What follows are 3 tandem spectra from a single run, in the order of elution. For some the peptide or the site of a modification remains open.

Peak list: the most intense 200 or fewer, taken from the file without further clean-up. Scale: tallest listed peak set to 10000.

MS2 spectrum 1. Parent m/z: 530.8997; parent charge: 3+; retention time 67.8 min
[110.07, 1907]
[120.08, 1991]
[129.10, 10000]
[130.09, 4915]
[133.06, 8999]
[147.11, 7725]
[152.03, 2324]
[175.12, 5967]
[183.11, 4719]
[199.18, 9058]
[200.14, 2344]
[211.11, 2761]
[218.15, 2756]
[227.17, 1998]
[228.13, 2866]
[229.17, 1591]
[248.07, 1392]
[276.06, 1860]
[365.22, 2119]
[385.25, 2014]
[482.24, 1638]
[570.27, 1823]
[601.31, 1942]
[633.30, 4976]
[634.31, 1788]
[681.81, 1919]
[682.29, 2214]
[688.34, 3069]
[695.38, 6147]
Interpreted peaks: y1 +K 147.11; y2 +A 218.15; y3 +F 365.22; y3++ 183.11; y10++ 570.27; b2 +IN 228.13; y1-H2O 129.10; y1-NH3 130.09; y12-H3PO4++ 633.30; b2-NH3 211.11; a2 200.14; Imm-F 120.08
Best hit: INS[+79.9663]GGM[+15.9949]SPEKEFAK
Estimated confidence: 0.50
Runners-up: INSGGM[+15.9949]S[+79.9663]PEKEFAK (0.40)
The fragments leave the site open.

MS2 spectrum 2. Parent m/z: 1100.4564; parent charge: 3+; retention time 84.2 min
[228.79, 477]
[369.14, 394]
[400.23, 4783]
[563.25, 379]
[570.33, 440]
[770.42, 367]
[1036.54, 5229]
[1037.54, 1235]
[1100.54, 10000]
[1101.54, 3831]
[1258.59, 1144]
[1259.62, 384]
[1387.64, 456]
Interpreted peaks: y3 +PQR 400.23; y5 +GL 570.33; y7 +EA 770.42; y12 1258.59; y13 +E 1387.64
Best hit: S[+79.9663]VKPDMDEEISDNENEEGTSNEEAGLPQR
Estimated confidence: 0.40
Runners-up: SVKPDMDEEIS[+79.9663]DNENEEGTSNEEAGLPQR (0.20); something else (0.40)
The fragments leave the site open.

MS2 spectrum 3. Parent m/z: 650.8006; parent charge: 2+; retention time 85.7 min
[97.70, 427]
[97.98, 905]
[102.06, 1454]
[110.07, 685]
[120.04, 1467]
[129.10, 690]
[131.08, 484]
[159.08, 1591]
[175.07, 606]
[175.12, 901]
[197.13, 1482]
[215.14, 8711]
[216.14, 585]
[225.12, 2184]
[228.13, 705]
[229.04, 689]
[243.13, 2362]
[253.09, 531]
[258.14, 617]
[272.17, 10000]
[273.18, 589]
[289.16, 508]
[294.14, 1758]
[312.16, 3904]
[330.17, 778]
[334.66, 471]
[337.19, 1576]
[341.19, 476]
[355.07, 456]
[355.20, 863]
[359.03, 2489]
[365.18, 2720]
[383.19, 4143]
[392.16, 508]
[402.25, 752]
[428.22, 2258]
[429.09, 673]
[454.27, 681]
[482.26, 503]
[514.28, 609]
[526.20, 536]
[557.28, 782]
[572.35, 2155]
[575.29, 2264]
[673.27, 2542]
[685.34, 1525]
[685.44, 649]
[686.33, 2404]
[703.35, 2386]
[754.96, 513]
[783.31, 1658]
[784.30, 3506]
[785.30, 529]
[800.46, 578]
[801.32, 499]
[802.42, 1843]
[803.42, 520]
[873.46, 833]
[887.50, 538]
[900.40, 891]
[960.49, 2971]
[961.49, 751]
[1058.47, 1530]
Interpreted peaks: y1 +R 175.12; y2 +P 272.17; y4 +SS[+79.9663] 526.20; y5 +F 673.27; y6 +Q 801.32; y7 +V 900.40; y9 +SA 1058.47; b2 +EL 243.13; b3 +S 330.17; y3-H3PO4 341.19; y4-H3PO4 428.22; y5-H3PO4 575.29; y6-H3PO4 703.35; y6-H2O 783.31; y6-NH3 784.30; y6-H2O++ 392.16; y7-H3PO4 802.42; y8-H3PO4 873.46; y9-H3PO4 960.49; b2-H2O 225.12; b3-H2O 312.16; b4-H2O 383.19; b5-H2O 482.26; a1 102.06; a2 215.14; SA-CO internal 131.08; SA internal 159.08; VQ internal 228.13; SAV internal 258.14; a2 M+1 216.14; y2 M+1 273.18; y6-NH3 M+1 785.30; y7-H3PO4 M+1 803.42; y9-H3PO4 M+1 961.49
Best hit: ELSAVQFSS[+79.9663]PR
Estimated confidence: 0.98
Runners-up: nothing close
Mods: phosphorylation on S9
Chemical formula: C53H86N15O21P
Calculated mass: 1299.5860 Da
Error: +0.5 ppm
Matched intensity: 69%
Cleavages seen: 8 of 10

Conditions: Organism: Caenorhabditis elegans. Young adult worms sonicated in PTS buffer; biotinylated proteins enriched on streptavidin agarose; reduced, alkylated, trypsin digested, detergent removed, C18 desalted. Experimental condition: material: whole animals, neuronal proteins labelled by TurboID; genotype: pan-neuronal pkc-1(A160E) gain of function; pan-neuronal TurboID; time: young adult; extract: streptavidin-enriched proteins, phosphopeptides. The sample was digested using trypsin. Fragmentation: HCD; instrument: Q Exactive HF.